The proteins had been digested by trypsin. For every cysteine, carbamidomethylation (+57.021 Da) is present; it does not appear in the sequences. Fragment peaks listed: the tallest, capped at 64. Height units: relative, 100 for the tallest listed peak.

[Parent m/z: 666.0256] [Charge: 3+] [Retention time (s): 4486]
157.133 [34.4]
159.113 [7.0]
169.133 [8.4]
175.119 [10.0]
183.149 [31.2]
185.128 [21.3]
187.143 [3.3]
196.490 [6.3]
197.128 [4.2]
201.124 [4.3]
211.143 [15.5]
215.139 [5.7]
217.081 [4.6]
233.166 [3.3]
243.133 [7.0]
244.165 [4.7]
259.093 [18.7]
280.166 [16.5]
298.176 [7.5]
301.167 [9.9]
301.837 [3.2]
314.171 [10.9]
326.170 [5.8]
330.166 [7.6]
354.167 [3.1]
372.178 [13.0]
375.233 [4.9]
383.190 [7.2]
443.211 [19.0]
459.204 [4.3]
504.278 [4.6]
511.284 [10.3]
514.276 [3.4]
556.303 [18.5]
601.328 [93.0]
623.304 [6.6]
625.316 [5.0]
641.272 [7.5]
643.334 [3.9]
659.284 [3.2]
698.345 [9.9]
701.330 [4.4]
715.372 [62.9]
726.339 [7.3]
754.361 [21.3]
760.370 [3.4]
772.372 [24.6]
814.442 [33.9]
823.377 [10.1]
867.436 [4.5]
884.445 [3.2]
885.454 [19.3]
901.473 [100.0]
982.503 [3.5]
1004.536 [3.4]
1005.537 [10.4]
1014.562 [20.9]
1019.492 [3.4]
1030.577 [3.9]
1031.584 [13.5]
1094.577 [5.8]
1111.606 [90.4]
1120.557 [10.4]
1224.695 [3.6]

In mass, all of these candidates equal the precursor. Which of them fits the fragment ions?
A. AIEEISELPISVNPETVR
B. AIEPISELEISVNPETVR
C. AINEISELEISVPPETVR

A; AIEEISELPISVNPETVR. b and y ions with a match: 19 for A, 12 for B and 6 for C.

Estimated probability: 99%
Peak identities: a2 = 157.133, y1 = 175.119, int. LP-CO = 183.149, b2 = 185.128, int. IS = 201.124, int. LP = 211.143, int. IE-CO = 215.139, int. SE = 217.081, int. IE = 243.133, int. EE = 259.093, int. PIS-H2O = 280.166, int. PIS = 298.176, y5^2+ = 301.167, b3 = 314.171, int. EIS = 330.166, int. IEE-H2O = 354.167, int. IEE = 372.178, y3 = 375.233, b4 = 443.211, y4 = 504.278, int. PISVN = 511.284, b5 = 556.303, y5 = 601.328, b6-H2O = 625.316, b6 = 643.334, y6-NH3 = 698.345, y6 = 715.372, b7-H2O = 754.361, b7 = 772.372, y7 = 814.442, b8-H2O = 867.436, y8-NH3 = 884.445, b8 = 885.454, y8 = 901.473, b9 = 982.503, y9 = 1014.562, y10-NH3 = 1094.577, y10 = 1111.606, y11 = 1224.695